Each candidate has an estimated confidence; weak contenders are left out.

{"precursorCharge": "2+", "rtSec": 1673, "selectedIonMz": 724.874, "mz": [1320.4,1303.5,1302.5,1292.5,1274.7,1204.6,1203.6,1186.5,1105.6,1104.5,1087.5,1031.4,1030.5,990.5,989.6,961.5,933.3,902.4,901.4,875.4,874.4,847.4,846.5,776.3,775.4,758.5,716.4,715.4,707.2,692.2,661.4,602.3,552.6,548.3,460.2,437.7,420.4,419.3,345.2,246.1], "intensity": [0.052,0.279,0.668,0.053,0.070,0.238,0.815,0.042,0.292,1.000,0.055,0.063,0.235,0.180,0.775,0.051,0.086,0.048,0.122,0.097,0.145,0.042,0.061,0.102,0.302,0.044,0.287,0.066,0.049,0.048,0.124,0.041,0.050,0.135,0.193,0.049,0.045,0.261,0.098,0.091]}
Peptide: RFDELNVDDVVK (confidence 0.99)
Modifications: none
Calculated mass: 1447.7307 Da
From protein: 4-hydroxy-3-methylbut-2-enyl diphosphate reductase (ispH, A0A1F2PHE8)
Position in protein: 508-519
Protein's organism: Acetobacterium wieringae
Residues whose order the peaks leave open: F2-D3
Ion assignments: b9 (1104.5); b10 (1203.6); b8 (989.6); b11 (1302.5); b6 (775.4); b9 isotope (1105.6); b11 isotope (1303.5); b3 (419.3); b10 isotope (1204.6); y9 (1030.5); y4 (460.2); b8 isotope (990.5); b7 (874.4); b4 (548.3); b5 (661.4); y8 (901.4); b6 isotope (776.3); y3 (345.2); b7 isotope (875.4); y2 (246.1); y9 isotope (1031.4); a7 (846.5); b9-NH3 (1087.5); y11 (1292.5); a8 (961.5); b7++ (437.7); y8 isotope (902.4); b3 isotope (420.4); b6-NH3 (758.5); b10-NH3 (1186.5); b10++ (602.3)

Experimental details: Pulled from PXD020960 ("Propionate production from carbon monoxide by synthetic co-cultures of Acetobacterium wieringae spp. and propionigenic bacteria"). Species listed for the study: Acetobacterium wieringae and Anaerotignum neopropionicum DSM 3847. The study asks how a synthetic co-culture of the carboxydotrophic acetogen Acetobacterium wieringae strain JM and the propionigenic Anaerotignum neopropionicum converts carbon monoxide into propionate. Co-cultures grown on CO with acetate were sampled for proteomics at the acetogenic phase (day 4) and at later propionigenic phases (days 11 and 15); gel lanes were cut into slices and measured separately. Cell pellets lysed in SDS buffer with sonication; 60 µg protein run shortly on SDS-PAGE, lane cut into four slices, reduced, alkylated, in-gel trypsin digested, C18 cleanup; nanoLC C18 reversed phase, LTQ-Orbitrap XL positive mode, data-dependent CID MS/MS, label-free quantitation. The enzyme used for digestion was trypsin. Fragmentation type: CID. The fragment scans are low resolution (about ±0.5 m/z).